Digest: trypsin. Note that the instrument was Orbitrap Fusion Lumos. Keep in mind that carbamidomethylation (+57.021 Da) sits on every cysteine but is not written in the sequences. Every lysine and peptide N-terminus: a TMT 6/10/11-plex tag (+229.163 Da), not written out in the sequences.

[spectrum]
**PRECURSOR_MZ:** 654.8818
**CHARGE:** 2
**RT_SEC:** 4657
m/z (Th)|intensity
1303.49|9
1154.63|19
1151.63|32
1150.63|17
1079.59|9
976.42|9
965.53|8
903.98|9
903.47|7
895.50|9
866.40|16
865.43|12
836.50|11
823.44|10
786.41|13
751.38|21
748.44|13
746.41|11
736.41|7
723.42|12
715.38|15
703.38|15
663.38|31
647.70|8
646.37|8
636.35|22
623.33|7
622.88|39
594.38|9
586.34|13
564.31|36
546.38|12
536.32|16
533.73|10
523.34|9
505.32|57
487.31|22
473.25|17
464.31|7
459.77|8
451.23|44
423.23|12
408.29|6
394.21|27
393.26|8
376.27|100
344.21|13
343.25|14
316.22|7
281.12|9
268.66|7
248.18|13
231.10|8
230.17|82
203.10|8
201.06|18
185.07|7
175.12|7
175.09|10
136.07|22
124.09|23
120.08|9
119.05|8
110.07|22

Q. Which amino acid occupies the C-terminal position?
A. K, lysine.

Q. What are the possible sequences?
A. NELEAFK
Posterior probability: 0.99
Not ruled out: none

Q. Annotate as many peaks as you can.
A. y1 +K at 376.27, y2 +F at 523.34, y3 +A at 594.38, y4 +E at 723.42, y5 +L at 836.50, y6 +E at 965.53, b1 +N at 344.21, b2 +E at 473.25, b3 +L at 586.34, b4 +E at 715.38, b5 +A at 786.41, a1 at 316.22, p-NH3²⁺ at 646.37, immonium F at 120.08, intact tag at 230.17